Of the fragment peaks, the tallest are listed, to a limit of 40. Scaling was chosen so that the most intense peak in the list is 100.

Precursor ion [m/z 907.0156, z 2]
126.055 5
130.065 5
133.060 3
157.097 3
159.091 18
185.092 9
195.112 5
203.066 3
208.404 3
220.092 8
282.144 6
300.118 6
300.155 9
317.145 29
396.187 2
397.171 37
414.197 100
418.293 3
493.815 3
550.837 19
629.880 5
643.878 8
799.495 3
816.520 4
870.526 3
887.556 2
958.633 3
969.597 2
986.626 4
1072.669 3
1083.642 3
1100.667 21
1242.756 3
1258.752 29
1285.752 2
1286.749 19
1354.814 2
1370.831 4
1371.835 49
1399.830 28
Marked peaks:
- 414.197: y4
- 1371.835: a9
- 397.171: y4-NH3
- 317.145: y3
- 1258.752: a8
- 1399.830: b9
- 1100.667: b7
- 550.837: b7 2+
- 1286.749: b8
- 159.091: immonium W
- 185.092: internal PS
- 300.155: internal EAV
- 643.878: b8 2+
- 220.092: y2
- 300.118: y3-NH3
- 282.144: internal PPS
- 195.112: internal PP
- 816.520: b4
- 986.626: b6
- 1083.642: b7-NH3
- 1072.669: a7
- 157.097: internal PS-CO
- 870.526: b5-NH3
- 493.815: b6 2+
- 418.293: b1
- 799.495: b4-NH3
- 203.066: y2-NH3
- 133.060: y1
- 958.633: a6
- 887.556: b5
- 969.597: b6-NH3
- 396.187: y4-H2O
Proposed peptides:
#1 [+304.2054]-IRIEAVNWIPPSN (prob. 99%)
Elemental formula: C76[13C]7H133N22[15N]O22
Calculated monoisotopic mass: 1812.0201 Da
Precursor mass error: -1.9 ppm
Bond coverage: 10 of 12
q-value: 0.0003
Order taken from the database: R2-E4

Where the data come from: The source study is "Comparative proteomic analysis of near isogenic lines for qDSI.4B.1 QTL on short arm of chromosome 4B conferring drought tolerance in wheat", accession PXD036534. Species sampled: Triticum aestivum. Sample conditions: strain: near-isogenic line pair qDSI.4B.1-8; material: flag leaf; time: 7 days after anthesis; fraction: 8. The peptides come from proteins digested with trypsin. Acquisition was done on Q Exactive HF.